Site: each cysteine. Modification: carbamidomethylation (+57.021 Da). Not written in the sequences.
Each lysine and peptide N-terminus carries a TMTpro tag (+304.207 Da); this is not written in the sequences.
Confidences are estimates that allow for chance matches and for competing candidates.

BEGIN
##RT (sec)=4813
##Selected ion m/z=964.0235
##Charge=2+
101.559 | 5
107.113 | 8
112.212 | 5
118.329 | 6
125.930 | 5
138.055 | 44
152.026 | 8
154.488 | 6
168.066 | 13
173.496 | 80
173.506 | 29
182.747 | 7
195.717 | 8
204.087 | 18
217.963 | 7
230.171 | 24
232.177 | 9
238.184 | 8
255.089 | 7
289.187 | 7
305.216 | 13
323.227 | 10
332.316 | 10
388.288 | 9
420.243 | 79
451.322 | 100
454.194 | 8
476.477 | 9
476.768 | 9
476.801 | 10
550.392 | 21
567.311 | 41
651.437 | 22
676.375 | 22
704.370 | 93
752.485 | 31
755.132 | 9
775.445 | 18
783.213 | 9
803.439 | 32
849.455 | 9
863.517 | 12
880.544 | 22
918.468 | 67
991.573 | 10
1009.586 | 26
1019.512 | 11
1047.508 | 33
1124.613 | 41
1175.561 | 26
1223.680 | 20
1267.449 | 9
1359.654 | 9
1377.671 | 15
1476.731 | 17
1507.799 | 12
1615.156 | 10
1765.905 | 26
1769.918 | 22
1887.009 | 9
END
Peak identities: 451.322 is y1, 550.392 is y2, 651.437 is y3, 752.485 is y4, 880.544 is y5, 1009.586 is y6, 1124.613 is y7, 1223.680 is y8, 1507.799 is y10, 420.243 is b1, 567.311 is b2, 704.370 is b3, 803.439 is b4, 918.468 is b5, 1047.508 is b6, 1175.561 is b7, 1377.671 is b9, 1476.731 is b10, 863.517 is y5-NH3, 991.573 is y6-H2O, 1359.654 is b9-H2O, 676.375 is a3, 775.445 is a4, 1019.512 is a6, 305.216 is whole tag
First choice: DFHVDEQTTVK 99%
Mods: only the fixed ones | Monoisotopic mass: 1926.0344 Da | Mass error: -1.0 ppm | Cleavages seen: 10 of 10 | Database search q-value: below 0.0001 | Source protein: Alpha-1-antiproteinase (SERPINA1, P34955) | Position in protein: 229-239 | Order not shown by the fragments: none

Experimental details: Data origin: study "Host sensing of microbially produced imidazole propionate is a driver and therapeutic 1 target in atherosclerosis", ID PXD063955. The sample originates from Mus musculus. Cleaved with trypsin. Which instrument and fragmentation? Orbitrap Fusion and HCD.